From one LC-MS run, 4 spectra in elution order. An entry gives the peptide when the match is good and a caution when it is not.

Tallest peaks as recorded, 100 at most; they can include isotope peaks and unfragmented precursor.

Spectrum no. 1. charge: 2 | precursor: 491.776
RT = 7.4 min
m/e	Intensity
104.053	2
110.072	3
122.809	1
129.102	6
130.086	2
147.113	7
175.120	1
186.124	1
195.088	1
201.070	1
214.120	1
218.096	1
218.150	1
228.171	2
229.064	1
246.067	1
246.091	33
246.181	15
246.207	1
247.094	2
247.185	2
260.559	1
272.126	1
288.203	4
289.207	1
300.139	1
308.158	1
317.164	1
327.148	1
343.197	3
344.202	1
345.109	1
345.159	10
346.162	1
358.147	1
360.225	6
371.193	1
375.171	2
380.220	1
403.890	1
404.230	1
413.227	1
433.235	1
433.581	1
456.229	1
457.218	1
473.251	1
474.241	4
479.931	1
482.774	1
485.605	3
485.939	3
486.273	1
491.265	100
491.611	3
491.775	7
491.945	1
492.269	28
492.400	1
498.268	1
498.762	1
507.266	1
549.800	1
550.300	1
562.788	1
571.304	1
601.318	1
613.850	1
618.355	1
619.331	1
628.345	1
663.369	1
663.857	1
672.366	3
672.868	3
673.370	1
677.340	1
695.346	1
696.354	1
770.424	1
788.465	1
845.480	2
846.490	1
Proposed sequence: HGGISKDIR, probability 0.75; anything else, probability 0.25
Peak annotations: 175.120 y_1, 288.203 y_2, 618.355 y_5, 788.465 y_7, 845.480 y_8, 195.088 b_2, 695.346 b_7, 677.340 b_7-H2O, 482.774 parent-H2O(2+), 491.775 parent(2+), 110.072 imm H, 289.207 y_2+i, 696.354 b_7+i, 846.490 y_8+i

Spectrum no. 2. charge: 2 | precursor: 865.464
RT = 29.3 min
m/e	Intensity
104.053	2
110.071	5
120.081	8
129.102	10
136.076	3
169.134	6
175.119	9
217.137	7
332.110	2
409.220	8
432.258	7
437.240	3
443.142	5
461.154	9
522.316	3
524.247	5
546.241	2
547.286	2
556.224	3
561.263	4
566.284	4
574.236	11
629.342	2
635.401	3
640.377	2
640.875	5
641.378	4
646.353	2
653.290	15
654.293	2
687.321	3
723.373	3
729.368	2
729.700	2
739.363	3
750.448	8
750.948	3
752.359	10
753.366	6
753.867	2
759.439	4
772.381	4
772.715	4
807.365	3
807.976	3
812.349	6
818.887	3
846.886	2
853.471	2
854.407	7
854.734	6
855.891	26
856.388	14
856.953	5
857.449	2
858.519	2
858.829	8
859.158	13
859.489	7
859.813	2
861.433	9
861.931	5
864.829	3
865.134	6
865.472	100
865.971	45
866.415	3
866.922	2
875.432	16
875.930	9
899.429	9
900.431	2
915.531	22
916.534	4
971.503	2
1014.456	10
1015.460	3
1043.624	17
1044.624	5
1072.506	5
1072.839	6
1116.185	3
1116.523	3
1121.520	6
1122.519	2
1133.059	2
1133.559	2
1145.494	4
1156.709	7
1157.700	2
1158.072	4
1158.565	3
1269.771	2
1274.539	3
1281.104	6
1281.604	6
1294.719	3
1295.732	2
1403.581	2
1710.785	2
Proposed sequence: none found
A peptide near this m/z would explain some peaks: IMGHRQPGEDYKTVHPPLEEMDFVEDYAR/4 at m/z 865.66, with 175.119 y_1, 409.220 y_3, 524.247 y_4, 653.290 y_5, 723.373 b_6, 752.359 y_6, 899.429 y_7, 1014.456 y_8, 1121.520 b_10, 1145.494 y_9, 1274.539 y_10, 1403.581 y_11

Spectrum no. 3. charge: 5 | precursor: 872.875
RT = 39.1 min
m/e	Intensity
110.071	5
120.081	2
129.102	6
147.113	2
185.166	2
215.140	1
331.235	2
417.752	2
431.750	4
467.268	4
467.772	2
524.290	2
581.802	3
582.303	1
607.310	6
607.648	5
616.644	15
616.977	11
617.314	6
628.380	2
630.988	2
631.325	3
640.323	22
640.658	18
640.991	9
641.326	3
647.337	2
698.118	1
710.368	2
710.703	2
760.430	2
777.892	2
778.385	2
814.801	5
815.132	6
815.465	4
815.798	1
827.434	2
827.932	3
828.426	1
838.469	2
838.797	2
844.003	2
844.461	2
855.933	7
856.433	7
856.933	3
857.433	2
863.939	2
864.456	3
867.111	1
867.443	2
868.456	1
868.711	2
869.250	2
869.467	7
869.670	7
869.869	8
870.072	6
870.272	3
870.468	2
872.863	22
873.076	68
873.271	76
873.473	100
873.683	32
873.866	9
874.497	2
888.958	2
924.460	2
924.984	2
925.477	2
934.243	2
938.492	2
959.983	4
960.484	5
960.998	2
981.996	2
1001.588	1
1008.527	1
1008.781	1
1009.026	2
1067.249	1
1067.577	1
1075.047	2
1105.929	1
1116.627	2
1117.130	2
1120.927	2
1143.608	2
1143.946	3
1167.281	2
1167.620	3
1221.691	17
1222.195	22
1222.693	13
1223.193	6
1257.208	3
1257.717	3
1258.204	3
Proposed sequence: QRTEIPHANDTSFGVGHAPLSTTEKIVLETEKLLNSDALK, probability 0.90
Species: Methanococcus maripaludis; Order not shown by the fragments: Q1-G16, P19-L20, S21-E31, K32-L33, N35-D37, A38-L39
Peak annotations: 147.113 y_1, 331.235 y_3, 647.337 y_6, 760.430 y_7, 1001.588 y_9, 1116.627 y_20(2+), 1221.691 y_22(2+), 814.801 y_22(3+), 1257.208 y_23(2+), 838.469 y_23(3+), 855.933 b_16(2+), 924.460 b_17(2+), 616.644 b_17(3+), 959.983 b_18(2+), 640.323 b_18(3+), 710.368 b_20(3+), 129.102 y_1-H2O, 844.461 b_7-H2O, 869.250 parent-H2O(5+), 869.467 parent-NH3(5+), 872.863 parent(5+), 110.071 imm H, 120.081 imm F, 616.977 b_17(3+)+i, 617.314 b_17(3+)+2i, 640.658 b_18(3+)+i, 640.991 b_18(3+)+2i, 641.326 b_18(3+)+3i, 710.703 b_20(3+)+i, 815.132 y_22(3+)+i, 815.465 y_22(3+)+2i, 815.798 y_22(3+)+3i, 838.797 y_23(3+)+i, 856.433 b_16(2+)+i, 856.933 b_16(2+)+2i, 857.433 b_16(2+)+3i, 869.670 parent-NH3(5+)+i, 869.869 parent-NH3(5+)+2i, 870.072 parent-NH3(5+)+3i, 960.484 b_18(2+)+i, 1117.130 y_20(2+)+i, 1222.195 y_22(2+)+i, 1222.693 y_22(2+)+2i, 1223.193 y_22(2+)+3i, 1257.717 y_23(2+)+i

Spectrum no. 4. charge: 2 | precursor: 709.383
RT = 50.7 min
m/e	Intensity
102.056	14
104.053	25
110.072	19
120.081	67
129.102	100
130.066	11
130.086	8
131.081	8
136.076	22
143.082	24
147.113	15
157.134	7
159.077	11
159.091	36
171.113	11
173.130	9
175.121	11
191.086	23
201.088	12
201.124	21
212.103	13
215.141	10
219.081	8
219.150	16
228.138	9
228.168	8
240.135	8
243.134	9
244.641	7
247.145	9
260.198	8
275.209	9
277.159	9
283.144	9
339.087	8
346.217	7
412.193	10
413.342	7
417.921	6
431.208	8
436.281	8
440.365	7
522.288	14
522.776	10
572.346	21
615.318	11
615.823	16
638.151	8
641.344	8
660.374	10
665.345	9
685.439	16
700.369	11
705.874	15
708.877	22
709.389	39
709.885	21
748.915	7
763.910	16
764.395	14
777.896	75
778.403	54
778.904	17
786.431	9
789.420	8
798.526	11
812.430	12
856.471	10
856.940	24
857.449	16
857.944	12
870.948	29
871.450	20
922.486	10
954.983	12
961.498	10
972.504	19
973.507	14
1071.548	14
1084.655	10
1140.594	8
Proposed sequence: no reliable match

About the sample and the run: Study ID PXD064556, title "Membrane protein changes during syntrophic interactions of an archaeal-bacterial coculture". Species listed for the study: Nitratidesulfovibrio vulgaris str. Hildenborough and Methanococcus maripaludis S2. The sample: treatment: monoculture; material: whole cells; medium: CCMA medium, anaerobic, 37 °C; time: stationary phase. Peptides were produced with trypsin as the protease. The mass spectrometer used was Orbitrap Exploris 480, with HCD as the fragmentation method.